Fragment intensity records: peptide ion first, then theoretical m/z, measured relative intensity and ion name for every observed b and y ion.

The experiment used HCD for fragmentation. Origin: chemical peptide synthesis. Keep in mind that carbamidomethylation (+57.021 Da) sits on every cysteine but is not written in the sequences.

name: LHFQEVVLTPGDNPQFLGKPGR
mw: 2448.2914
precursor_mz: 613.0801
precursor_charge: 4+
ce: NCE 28
mz_array: [165.100, 175.119, 232.140, 251.150, 257.658, 314.200, 328.164, 329.193, 377.698, 387.735, 398.219, 427.232, 451.764, 457.288, 461.577, 483.774, 495.260, 500.290, 514.310, 526.277, 534.298, 557.312, 614.825, 627.394, 643.336, 655.320, 691.862, 725.870, 742.386, 754.388, 774.462, 798.928, 848.462, 853.457, 902.521, 966.541, 999.573, 1067.588, 1113.616, 1285.665, 1382.718]
intensity_array: [0.2, 0.5, 0.2, 3.9, 0.3, 1.7, 0.9, 7.9, 4.8, 0.4, 1.4, 9.0, 0.2, 0.9, 42.8, 4.2, 7.8, 2.9, 5.4, 1.6, 8.8, 4.1, 1.5, 2.1, 6.3, 7.5, 100.0, 0.2, 19.0, 16.7, 1.8, 4.9, 1.3, 20.1, 0.4, 6.6, 2.3, 2.5, 0.4, 0.2, 0.1]
label: ["y3^2", "y1", "y2", "b2", "y5^2", "y6^2", "b5^2", "y3", "b6^2", "y7^2", "b3", "b7^2", "y8^2", "y4", "y13^3", "b8^2", "y14^3", "y9^2", "y5", "b4", "b9^2", "y10^2", "y11^2", "y6", "y12^2", "b5", "y13^2", "b13^2", "y14^2", "b6", "y7", "y15^2", "y16^2", "b7", "y8", "b8", "y9", "b9", "y10", "y12", "y13"]

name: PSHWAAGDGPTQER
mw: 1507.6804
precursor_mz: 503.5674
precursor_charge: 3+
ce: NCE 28
mz_array: [175.119, 216.614, 254.619, 267.138, 290.137, 304.162, 315.664, 322.151, 325.656, 344.175, 354.167, 401.688, 411.680, 430.199, 432.220, 440.191, 465.717, 488.717, 508.230, 533.268, 539.241, 579.267, 594.276, 630.321, 650.305, 687.342, 706.321, 707.326, 802.369, 822.353, 859.390, 879.374, 930.428, 1001.465]
intensity_array: [14.0, 2.0, 11.8, 1.5, 50.9, 14.2, 100.0, 21.1, 35.4, 39.1, 7.4, 5.9, 46.7, 12.9, 39.7, 30.5, 20.6, 2.6, 23.4, 59.2, 2.5, 27.9, 3.0, 64.6, 24.0, 52.4, 3.0, 16.5, 11.9, 26.9, 26.0, 32.8, 13.7, 2.4]
label: ["y1", "y3^2", "b4^2", "y4^2", "b5^2", "y2", "y5^2", "b3", "b6^2", "y6^2", "b7^2", "y7^2", "b8^2", "y8^2", "y3", "b9^2", "y9^2", "b10^2", "b4", "y4", "b11^2", "b5", "y11^2", "y5", "b6", "y6", "y13^2", "b7", "y7", "b8", "y8", "b9", "y9", "y10"]

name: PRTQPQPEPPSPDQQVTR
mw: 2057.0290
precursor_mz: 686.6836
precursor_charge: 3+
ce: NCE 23
mz_array: [175.119, 242.137, 254.161, 276.167, 290.664, 354.693, 375.235, 403.219, 422.220, 465.736, 467.741, 483.267, 514.262, 516.267, 562.788, 564.793, 608.309, 631.352, 675.836, 708.379, 714.349, 788.392, 843.432, 891.942, 930.464, 934.474, 1027.517, 1031.527, 1124.569, 1215.612, 1350.665]
intensity_array: [0.3, 0.2, 0.6, 0.5, 0.5, 9.4, 0.3, 3.3, 3.9, 0.3, 25.1, 4.5, 1.4, 6.0, 100.0, 1.0, 3.0, 1.0, 8.7, 18.8, 0.5, 1.2, 4.7, 0.3, 1.4, 33.6, 6.3, 0.6, 16.9, 0.6, 2.0]
label: ["y1", "b4^2", "b2", "y2", "b5^2", "b6^2", "y3", "b7^2", "y7^2", "y8^2", "b8^2", "b4", "y9^2", "b9^2", "y10^2", "b10^2", "b11^2", "y5", "y12^2", "b6", "b13^2", "y14^2", "y7", "b16^2", "y8", "b8", "y9", "b9", "y10", "b11", "y12"]

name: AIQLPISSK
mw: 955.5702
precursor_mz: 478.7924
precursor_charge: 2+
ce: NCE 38
mz_array: [147.113, 185.128, 234.145, 266.160, 313.187, 321.177, 434.261, 531.314, 644.398, 772.456, 885.540]
intensity_array: [10.2, 19.6, 13.5, 12.3, 16.5, 70.0, 12.5, 100.0, 19.4, 7.0, 0.3]
label: ["y1", "b2", "y2", "y5^2", "b3", "y3", "y4", "y5", "y6", "y7", "y8"]

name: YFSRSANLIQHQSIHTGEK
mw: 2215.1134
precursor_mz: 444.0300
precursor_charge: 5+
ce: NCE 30
mz_array: [147.113, 286.145, 311.139, 333.177, 426.558, 434.225, 518.762, 549.286, 571.283, 582.791, 636.001, 639.333, 771.400, 826.384, 899.458]
intensity_array: [85.2, 16.0, 8.7, 49.4, 11.3, 96.6, 100.0, 15.9, 70.5, 14.4, 27.3, 53.4, 52.4, 13.9, 37.1]
label: ["y1", "y5^2", "b2", "y3", "y11^3", "y4", "y9^2", "b14^3", "y5", "y10^2", "y17^3", "y11^2", "y7", "b7", "y8"]